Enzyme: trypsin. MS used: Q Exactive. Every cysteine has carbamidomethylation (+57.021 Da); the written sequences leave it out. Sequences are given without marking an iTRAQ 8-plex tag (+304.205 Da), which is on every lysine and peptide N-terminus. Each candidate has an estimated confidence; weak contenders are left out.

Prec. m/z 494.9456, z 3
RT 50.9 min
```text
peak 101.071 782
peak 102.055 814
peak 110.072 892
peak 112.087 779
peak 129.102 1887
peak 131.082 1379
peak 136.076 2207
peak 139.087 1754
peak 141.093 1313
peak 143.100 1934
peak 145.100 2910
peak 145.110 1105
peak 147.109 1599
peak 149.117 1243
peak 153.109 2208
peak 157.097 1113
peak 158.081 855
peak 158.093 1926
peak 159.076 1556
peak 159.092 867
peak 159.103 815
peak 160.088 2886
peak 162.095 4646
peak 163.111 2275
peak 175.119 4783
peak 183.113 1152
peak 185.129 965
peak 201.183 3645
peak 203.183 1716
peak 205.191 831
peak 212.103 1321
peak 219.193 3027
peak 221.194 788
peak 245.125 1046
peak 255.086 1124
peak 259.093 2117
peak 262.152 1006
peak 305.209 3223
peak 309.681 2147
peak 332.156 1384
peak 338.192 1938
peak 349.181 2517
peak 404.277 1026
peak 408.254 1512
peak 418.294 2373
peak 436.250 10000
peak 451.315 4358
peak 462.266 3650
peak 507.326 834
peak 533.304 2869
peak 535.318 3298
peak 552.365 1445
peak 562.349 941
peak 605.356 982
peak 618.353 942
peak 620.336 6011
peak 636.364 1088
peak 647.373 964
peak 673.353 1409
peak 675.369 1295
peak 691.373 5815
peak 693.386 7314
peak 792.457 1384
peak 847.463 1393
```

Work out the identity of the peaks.
112.087: R-NH3 immonium
129.102: internal GV-CO
131.082: internal TG-CO
157.097: internal GV
158.093: y1-NH3
159.076: internal TG
175.119: y1
185.129: internal AL
245.125: y2-NH3
262.152: y2
305.209: intact tag
332.156: y3-NH3
349.181: y3
408.254: a1
436.250: b1
462.266: y4
507.326: a2
533.304: y5
535.318: b2
618.353: b3-H2O
620.336: y6
636.364: b3
673.353: y7-H2O
675.369: b4-H2O
691.373: y7
693.386: b4
792.457: b5
847.463: y9

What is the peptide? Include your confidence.
MVTGVASALSSR
Match confidence: 99%